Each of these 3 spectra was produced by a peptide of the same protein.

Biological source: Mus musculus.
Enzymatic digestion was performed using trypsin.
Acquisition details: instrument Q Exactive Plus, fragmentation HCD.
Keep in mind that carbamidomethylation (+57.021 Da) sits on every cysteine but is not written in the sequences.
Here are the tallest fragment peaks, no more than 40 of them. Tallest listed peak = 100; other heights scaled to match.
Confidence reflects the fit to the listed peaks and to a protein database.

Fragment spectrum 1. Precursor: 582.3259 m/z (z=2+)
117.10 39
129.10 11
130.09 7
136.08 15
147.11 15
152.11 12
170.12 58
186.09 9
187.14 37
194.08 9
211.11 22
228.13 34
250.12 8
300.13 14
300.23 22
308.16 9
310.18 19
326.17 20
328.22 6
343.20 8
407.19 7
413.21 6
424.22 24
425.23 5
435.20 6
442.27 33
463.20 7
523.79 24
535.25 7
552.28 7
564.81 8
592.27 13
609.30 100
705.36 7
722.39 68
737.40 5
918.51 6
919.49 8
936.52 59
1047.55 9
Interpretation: VQK(+86.04)IGQNYK
Match confidence: 0.90
Alternatives: none
Interpreted peaks:
129.10 y_1-H2O
130.09 y_1-NH3
136.08 imm Y
147.11 y_1
186.09 internal-GQ
211.11 b_2-NH3
228.13 b_2
300.13 internal-GQN
300.23 internal-K(+86.04)I-CO
310.18 y_2
328.22 internal-K(+86.04)I
343.20 internal-QK(+86.04)
407.19 y_3-NH3
413.21 internal-IGQN
424.22 y_3
442.27 b_3
463.20 internal-GQNY
535.25 y_4-NH3
552.28 y_4
592.27 y_5-NH3
609.30 y_5
705.36 y_6-NH3
722.39 y_6
919.49 y_7-NH3
936.52 y_7
1047.55 y_8-NH3

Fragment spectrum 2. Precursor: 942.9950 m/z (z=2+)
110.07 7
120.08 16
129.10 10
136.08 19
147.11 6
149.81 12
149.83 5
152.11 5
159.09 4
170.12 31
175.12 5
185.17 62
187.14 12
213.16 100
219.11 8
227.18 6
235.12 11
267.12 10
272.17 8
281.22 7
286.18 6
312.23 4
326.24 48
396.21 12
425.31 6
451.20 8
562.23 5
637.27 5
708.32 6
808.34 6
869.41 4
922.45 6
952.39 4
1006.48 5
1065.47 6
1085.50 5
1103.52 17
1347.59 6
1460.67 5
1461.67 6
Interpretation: VLLVIDEPHTDWAK(+86.04)Y
Match confidence: 0.90
Alternatives: none
Interpreted peaks:
110.07 imm H
136.08 imm Y
159.09 imm W
185.17 a_2
213.16 b_2
227.18 internal-LL
235.12 internal-PH
286.18 internal-AK(+86.04)
326.24 b_3
396.21 y_2
425.31 b_4
451.20 internal-PHTD
637.27 internal-PHTDW
708.32 internal-PHTDWA
869.41 y_6
1006.48 y_7
1085.50 y_8-H2O
1103.52 y_8
1347.59 y_10
1460.67 y_11
1461.67 y_11 isotope

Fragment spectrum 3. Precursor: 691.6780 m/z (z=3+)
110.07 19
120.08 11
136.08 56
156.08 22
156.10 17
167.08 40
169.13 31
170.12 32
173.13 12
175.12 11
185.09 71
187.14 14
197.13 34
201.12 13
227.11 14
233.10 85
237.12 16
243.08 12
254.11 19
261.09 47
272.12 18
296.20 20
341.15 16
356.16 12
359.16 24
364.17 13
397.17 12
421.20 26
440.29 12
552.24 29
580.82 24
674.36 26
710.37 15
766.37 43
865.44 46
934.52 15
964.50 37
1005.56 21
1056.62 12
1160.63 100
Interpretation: EMLSSTTYPVVVK(+86.04)MGHAH
Match confidence: 0.90
Alternatives: none
Interpreted peaks:
110.07 imm H
136.08 imm Y
156.08 y_1
169.13 internal-PV-CO
173.13 internal-LS-CO
197.13 internal-PV
201.12 internal-LS
227.11 y_2
233.10 a_2
243.08 b_2-H2O
261.09 b_2
296.20 internal-PVV
356.16 b_3-H2O
364.17 y_3
397.17 internal-MGHA
421.20 y_4
552.24 y_5
580.82 y_10 2+
766.37 y_6
865.44 y_7
964.50 y_8
1160.63 y_10

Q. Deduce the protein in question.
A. Synapsin-1 (Syn1, O88935).

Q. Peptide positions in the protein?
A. VLLVIDEPHTDWAKY (115-129), EMLSSTTYPVVVKMGHAH (257-274), VQKIGQNYK (316-324).

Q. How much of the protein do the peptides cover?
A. Coverage: 42 of 706 residues, 6%.